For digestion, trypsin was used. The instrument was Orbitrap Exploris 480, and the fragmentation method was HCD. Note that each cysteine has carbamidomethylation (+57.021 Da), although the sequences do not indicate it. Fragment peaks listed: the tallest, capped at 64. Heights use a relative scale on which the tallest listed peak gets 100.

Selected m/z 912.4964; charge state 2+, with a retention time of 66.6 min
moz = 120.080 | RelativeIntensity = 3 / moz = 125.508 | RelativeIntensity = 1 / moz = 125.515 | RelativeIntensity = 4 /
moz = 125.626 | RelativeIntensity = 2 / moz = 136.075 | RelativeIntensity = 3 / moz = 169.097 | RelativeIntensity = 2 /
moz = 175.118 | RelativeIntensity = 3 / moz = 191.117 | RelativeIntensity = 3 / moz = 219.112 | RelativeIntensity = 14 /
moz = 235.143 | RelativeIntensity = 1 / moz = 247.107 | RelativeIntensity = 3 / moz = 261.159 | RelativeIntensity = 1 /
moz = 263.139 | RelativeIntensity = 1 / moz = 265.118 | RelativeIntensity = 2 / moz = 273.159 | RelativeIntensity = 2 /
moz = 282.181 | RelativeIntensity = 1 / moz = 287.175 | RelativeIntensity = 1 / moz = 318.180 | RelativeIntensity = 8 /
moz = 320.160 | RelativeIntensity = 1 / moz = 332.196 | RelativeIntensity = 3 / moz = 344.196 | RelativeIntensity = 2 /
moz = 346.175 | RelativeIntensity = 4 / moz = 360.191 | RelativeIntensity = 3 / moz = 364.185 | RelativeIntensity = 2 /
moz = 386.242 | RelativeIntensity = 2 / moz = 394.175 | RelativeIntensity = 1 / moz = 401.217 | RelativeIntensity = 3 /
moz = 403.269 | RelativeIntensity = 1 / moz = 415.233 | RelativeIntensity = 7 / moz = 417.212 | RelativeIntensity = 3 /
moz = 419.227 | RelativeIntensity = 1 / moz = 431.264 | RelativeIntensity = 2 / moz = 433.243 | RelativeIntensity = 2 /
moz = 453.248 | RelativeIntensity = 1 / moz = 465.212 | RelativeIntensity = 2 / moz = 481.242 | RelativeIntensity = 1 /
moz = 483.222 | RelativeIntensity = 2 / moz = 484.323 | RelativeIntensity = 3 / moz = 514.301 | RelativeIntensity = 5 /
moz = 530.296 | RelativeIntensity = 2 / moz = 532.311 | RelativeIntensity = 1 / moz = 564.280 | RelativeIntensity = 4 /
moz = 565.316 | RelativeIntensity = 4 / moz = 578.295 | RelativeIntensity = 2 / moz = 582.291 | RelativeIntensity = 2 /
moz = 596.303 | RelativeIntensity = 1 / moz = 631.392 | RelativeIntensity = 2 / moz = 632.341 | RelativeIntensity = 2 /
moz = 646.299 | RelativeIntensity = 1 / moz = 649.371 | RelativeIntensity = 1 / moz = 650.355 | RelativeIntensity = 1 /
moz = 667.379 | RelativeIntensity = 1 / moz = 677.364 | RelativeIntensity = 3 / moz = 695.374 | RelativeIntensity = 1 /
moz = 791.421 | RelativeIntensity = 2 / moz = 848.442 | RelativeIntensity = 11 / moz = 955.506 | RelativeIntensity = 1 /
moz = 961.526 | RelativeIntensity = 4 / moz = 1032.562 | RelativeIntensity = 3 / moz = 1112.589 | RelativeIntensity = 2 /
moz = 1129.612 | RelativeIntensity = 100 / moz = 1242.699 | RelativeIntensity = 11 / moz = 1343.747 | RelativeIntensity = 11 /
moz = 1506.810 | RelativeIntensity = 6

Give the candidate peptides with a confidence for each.
FAVYTLPALGCFPIVR (near certain)

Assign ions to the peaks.
y1 175.118
y4 484.323
y5 631.392
y6 791.421
y7 848.442
y8 961.526
y9 1032.562
y10 1129.612
y10 2+ 565.316
y11 1242.699
y12 1343.747
y13 1506.810
b2 219.112
b3 318.180
b4 481.242
b5 582.291
b6 695.374
y10-NH3 1112.589
b5-H2O 564.280
b6-H2O 677.364
a2 191.117
a4 453.248
a6 667.379
internal PA 169.097
internal VY-CO 235.143
internal YT-H2O 247.107
internal VY 263.139
internal YT 265.118
internal LPA 282.181
internal VYT-H2O 346.175
internal VYT 364.185
internal PALGCF 646.299
imm F 120.080
imm Y 136.075

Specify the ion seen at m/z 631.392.
Identity of m/z 631.392: y5 - the last 5 residues (FPIVR), charge 1+.